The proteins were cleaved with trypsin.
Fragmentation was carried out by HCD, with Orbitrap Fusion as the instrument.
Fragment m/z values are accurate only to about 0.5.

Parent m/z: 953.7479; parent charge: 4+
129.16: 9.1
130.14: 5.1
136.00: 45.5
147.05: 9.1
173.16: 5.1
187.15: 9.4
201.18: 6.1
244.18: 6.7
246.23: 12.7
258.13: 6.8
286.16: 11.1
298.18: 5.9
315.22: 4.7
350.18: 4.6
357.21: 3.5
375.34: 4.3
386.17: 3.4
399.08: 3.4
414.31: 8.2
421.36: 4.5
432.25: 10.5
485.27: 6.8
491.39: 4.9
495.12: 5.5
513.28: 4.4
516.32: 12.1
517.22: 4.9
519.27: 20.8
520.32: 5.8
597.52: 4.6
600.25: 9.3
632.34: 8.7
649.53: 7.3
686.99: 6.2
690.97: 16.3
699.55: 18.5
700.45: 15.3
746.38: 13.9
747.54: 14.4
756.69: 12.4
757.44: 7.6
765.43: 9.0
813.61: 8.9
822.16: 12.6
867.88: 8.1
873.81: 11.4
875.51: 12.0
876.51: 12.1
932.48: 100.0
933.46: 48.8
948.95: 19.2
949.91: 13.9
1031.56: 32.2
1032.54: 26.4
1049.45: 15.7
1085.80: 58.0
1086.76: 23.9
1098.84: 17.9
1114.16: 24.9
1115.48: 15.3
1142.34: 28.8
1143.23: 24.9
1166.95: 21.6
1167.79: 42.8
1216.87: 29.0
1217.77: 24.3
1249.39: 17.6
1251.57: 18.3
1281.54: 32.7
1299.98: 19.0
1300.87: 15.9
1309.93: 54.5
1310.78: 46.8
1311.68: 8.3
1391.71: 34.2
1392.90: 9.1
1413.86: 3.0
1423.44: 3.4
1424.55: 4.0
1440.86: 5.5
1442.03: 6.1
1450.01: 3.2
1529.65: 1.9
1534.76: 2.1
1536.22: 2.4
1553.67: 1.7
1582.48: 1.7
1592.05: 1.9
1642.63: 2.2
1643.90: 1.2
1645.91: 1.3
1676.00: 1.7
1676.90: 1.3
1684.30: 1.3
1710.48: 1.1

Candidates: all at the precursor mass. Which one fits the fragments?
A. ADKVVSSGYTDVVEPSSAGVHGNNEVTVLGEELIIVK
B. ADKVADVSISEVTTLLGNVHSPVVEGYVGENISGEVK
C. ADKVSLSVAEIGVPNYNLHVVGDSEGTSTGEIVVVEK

B fits best. Matched b and y ions by option: 15 for A, 40 for B and 8 for C.

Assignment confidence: almost certain
Fragment annotation: y(1)-H2O = 129.16; Imm-Y = 136.00; y(1) = 147.05; b(2) = 187.15; y(2) = 246.23; b(3)-NH3 = 298.18; b(3) = 315.22; b(7)++ = 350.18; y(3)-H2O = 357.21; y(3) = 375.34; a(4) = 386.17; b(4) = 414.31; y(4) = 432.25; b(5) = 485.27; y(10)++ = 516.32; y(5) = 519.27; y(5) M+1 = 520.32; b(6) = 600.25; y(6) = 632.34; y(13)++ = 690.97; y(7) = 746.38; b(15)++ = 765.43; b(16)++ = 822.16; b(26)+++ = 873.81; y(8) = 875.51; y(9) = 932.48; y(9) M+1 = 933.46; y(10) = 1031.56; y(10) M+1 = 1032.54; y(21)++ = 1085.80; b(32)+++ = 1098.84; b(11) = 1115.48; y(22)++ = 1142.34; y(34)+++ or b(23)++ = 1166.95; b(24)++ = 1216.87; y(24)++ = 1249.39; y(12) = 1251.57; b(25)++ = 1281.54; y(25)++ = 1299.98; b(26)++ = 1309.93; b(27)++ = 1391.71; y(27)++ = 1413.86; b(28)++ = 1440.86